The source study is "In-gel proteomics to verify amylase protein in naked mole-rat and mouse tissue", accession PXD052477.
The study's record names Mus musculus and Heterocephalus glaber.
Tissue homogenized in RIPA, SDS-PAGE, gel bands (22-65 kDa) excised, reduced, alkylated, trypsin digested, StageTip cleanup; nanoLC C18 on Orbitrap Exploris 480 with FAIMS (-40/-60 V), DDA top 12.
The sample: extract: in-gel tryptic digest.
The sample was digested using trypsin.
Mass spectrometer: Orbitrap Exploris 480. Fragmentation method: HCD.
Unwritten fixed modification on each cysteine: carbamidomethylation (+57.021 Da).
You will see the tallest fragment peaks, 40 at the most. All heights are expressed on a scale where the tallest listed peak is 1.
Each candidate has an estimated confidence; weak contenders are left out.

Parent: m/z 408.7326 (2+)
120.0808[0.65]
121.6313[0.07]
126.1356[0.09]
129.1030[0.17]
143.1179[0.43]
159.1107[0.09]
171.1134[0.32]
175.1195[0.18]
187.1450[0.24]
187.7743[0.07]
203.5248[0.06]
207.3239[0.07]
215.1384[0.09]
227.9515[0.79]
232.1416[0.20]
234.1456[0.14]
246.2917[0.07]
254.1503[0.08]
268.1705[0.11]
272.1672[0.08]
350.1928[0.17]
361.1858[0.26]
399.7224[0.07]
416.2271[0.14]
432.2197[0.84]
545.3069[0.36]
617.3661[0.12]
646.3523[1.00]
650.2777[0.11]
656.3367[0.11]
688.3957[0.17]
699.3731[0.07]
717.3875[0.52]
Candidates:
* VATLAEGR: near certain
Modified residues: none
Monoisotopic mass: 815.4501 Da
Intensity explained: 61%
Cleavages seen: 7 of 7
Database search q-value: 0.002
Assigned peaks:
120.0808[0.65] "?"
121.6313[0.07] "?"
126.1356[0.09] "?"
129.1030[0.17] "?"
143.1179[0.43] "a(2)"
159.1107[0.09] "?"
171.1134[0.32] "b(2)"
175.1195[0.18] "y(1)"
187.1450[0.24] "int. TL-CO"
187.7743[0.07] "?"
203.5248[0.06] "?"
207.3239[0.07] "?"
215.1384[0.09] "int. TL"
227.9515[0.79] "?"
232.1416[0.20] "y(2)"
234.1456[0.14] "?"
246.2917[0.07] "?"
254.1503[0.08] "b(3)-H2O"
268.1705[0.11] "?"
272.1672[0.08] "?"
350.1928[0.17] "y(7)-H2O++"
361.1858[0.26] "y(3)"
399.7224[0.07] "parent-H2O++"
416.2271[0.14] "?"
432.2197[0.84] "y(4)"
545.3069[0.36] "y(5)"
617.3661[0.12] "?"
646.3523[1.00] "y(6)"
650.2777[0.11] "?"
656.3367[0.11] "?"
688.3957[0.17] "?"
699.3731[0.07] "y(7)-H2O"
717.3875[0.52] "y(7)"